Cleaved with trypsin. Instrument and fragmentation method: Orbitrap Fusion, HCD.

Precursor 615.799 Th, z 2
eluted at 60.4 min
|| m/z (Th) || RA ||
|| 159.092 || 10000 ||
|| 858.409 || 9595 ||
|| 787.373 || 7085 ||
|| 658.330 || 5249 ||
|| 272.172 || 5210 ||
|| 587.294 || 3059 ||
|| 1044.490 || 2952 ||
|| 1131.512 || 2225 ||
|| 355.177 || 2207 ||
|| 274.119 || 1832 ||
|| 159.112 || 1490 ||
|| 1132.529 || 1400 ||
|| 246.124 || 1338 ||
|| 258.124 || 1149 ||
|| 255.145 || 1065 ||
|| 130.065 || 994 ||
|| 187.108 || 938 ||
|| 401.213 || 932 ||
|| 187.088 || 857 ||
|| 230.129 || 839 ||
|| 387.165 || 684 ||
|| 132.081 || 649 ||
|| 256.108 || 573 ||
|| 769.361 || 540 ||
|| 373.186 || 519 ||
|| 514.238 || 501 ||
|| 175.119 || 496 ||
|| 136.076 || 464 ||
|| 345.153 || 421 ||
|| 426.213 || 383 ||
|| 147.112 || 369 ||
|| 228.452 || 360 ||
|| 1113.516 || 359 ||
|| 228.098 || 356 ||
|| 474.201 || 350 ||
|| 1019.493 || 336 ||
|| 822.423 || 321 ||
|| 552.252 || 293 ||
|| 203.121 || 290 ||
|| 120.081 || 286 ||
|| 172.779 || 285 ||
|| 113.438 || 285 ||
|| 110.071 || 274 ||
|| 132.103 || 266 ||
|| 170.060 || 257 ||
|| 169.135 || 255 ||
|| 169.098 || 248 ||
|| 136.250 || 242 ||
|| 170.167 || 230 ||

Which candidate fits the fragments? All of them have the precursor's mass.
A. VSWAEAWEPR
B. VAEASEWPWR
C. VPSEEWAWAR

Candidate A. Matched b and y ions per candidate: 11 for A, 2 for B and 2 for C.

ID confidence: 0.99
Peak annotations: 175.119 is y1+ +R; 272.172 is y2+ +P; 401.213 is y3+ +E; 587.294 is y4+ +W; 658.330 is y5+ +A; 787.373 is y6+ +E; 858.409 is y7+ +A; 1044.490 is y8+ +W; 1131.512 is y9+ +S; 187.108 is b2+ +VS; 373.186 is b3+ +W; 255.145 is y2-NH3+; 769.361 is y6-H2O+; 514.238 is y8-NH3++; 1113.516 is y9-H2O+; 169.098 is b2-H2O+; 355.177 is b3-H2O+; 426.213 is b4-H2O+; 159.112 is a2+; 230.129 is int(WA-CO); 246.124 is int(SW-CO); 256.108 is int(SW-H2O); 258.124 is int(WA); 274.119 is int(SW); 345.153 is int(SWA); 387.165 is int(WAE); 474.201 is int(SWAE); 159.092 is immonium W